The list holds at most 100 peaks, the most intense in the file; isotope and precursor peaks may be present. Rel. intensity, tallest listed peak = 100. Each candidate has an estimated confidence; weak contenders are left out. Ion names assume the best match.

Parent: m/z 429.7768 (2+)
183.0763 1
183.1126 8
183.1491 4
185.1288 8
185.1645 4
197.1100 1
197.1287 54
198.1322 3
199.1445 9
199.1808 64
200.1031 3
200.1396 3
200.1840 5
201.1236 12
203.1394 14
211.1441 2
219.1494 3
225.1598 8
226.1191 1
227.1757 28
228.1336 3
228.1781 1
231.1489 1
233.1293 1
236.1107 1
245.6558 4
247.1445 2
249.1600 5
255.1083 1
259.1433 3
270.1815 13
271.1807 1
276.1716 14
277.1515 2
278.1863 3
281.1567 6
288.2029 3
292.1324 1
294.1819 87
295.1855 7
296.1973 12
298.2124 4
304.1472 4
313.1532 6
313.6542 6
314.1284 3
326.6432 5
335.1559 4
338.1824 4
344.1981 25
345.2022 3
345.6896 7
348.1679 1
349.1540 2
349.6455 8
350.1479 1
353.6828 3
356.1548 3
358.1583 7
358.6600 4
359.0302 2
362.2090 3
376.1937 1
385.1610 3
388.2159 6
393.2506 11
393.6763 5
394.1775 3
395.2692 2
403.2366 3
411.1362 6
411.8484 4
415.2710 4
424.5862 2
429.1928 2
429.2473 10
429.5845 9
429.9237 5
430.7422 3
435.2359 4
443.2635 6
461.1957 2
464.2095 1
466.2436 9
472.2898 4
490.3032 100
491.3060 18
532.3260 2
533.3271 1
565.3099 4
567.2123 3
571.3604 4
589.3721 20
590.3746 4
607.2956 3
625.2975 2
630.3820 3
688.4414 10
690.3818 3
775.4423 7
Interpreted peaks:
y4++	245.66
b3+	270.18
y2-H2O+	276.17
y2+	294.18
y2+ isotope	295.19
int(VVP)	296.20
int(PVF)	344.20
int(PVF) isotope	345.20
y3+	393.25
int(VVPV)	395.27
int(VPVF)	443.26
y4-H2O+	472.29
y4+	490.30
y4+ isotope	491.31
y5+	589.37
y5+ isotope	590.37
y6+	688.44
What it could be:
#1 GLVVPVFK, probability 0.98
PTMs: none | Theoretical neutral mass: 857.5375 Da | Precursor error: +1.8 ppm | Bond coverage: 5 of 7 | Order taken from the database: G1-L2, F7-K8

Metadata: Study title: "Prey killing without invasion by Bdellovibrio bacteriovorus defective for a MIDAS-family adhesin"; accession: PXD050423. Conditions of this sample: organism: Escherichia coli prey with Bdellovibrio bacteriovorus predator; strain: B. bacteriovorus HD100 Δbd0875 on E. coli S17-1; material: empty bdelloplasts enriched by Percoll gradient; genotype: predator deletion of bd0875 (MIDAS adhesin). The protease used was trypsin. Fragmentation was carried out by HCD, with Q Exactive as the instrument.